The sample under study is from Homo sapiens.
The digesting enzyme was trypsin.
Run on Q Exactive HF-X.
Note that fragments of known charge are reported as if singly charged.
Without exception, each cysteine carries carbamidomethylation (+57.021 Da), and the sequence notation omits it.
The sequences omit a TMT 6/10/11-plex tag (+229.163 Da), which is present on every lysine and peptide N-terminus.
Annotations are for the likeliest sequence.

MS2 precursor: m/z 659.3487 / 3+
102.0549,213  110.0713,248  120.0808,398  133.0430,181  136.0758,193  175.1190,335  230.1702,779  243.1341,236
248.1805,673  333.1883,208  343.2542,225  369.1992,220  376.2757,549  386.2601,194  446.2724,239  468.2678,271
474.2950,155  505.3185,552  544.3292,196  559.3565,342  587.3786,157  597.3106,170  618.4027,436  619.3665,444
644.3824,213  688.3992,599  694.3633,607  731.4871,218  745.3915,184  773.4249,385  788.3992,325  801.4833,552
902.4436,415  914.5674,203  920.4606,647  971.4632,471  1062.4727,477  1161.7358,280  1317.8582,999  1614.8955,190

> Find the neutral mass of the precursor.
The value is 1975.024 Da, the product of (m/z − 1.00728) and 3.

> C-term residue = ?
The residue is arginine (R).

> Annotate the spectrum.
y(1) +R at 175.1190; y(3) +AS at 333.1883; y(4) +L at 446.2724; y(5) +I at 559.3565; y(6) +E at 688.3992; y(7) +I at 801.4833; y(8) +L at 914.5674; b(2) +GV at 386.2601; b(4) +GT at 544.3292; b(6) +DE at 788.3992; b(7) +N at 902.4436; b(8) +C at 1062.4727; E immonium at 102.0549; C(cam) immonium at 133.0430; whole tag at 230.1702

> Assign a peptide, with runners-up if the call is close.
GVGTDENCLIEILASR [0.99]

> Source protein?
Annexin A10 (ANXA10, Q9UJ72), residues 104 to 119.